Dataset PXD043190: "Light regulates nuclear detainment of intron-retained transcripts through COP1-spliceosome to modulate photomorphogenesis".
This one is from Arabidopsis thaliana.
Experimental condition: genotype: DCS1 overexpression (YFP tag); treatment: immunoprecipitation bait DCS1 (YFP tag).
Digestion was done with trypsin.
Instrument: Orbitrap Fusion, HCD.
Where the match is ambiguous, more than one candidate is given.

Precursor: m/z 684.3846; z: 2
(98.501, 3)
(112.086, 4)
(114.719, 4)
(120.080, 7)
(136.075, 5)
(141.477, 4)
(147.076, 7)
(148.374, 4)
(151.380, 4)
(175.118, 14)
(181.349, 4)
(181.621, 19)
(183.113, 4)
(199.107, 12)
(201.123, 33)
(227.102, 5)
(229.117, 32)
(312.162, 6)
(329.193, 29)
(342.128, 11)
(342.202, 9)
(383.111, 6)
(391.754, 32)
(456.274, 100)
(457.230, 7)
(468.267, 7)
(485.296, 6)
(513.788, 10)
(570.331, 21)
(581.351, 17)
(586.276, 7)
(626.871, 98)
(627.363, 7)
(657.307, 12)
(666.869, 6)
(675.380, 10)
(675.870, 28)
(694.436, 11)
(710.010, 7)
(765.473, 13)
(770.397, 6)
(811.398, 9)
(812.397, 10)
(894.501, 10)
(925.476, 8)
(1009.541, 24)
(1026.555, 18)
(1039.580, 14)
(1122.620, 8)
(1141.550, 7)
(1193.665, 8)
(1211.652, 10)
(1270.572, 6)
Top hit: DLLDEALLRPGR, probability 0.99
Formula: C59H102N18O19 | Monoisotopic mass: 1366.7569 Da | Precursor mass error: -1.6 ppm | Matched intensity: 78% | Bonds covered: 10 of 11 | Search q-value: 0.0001 | Order not fixed by the main ion series: P10-G11
Identified fragments: 456.274 = y8²⁺ | 626.871 = y11²⁺ | 201.123 = a2 | 229.117 = b2 | 391.754 = y7²⁺ | 329.193 = y3 | 675.870 = parent-NH3²⁺ | 1009.541 = y9-NH3 | 570.331 = y10²⁺ | 1026.555 = y9 | 581.351 = y5-NH3 | 175.118 = y1 | 1039.580 = b9 | 765.473 = y7-NH3 | 657.307 = b6 | 694.436 = y6-NH3 | 675.380 = parent-H2O²⁺ | 513.788 = y9²⁺ | 894.501 = y8-NH3 | 342.202 = b3 | 1122.620 = y10-NH3 | 1193.665 = b11 | 586.276 = b5 | 457.230 = b4 | 468.267 = y4-NH3 | 770.397 = b7 | 485.296 = y4 | 312.162 = y3-NH3 | 112.086 = Imm-R-NH3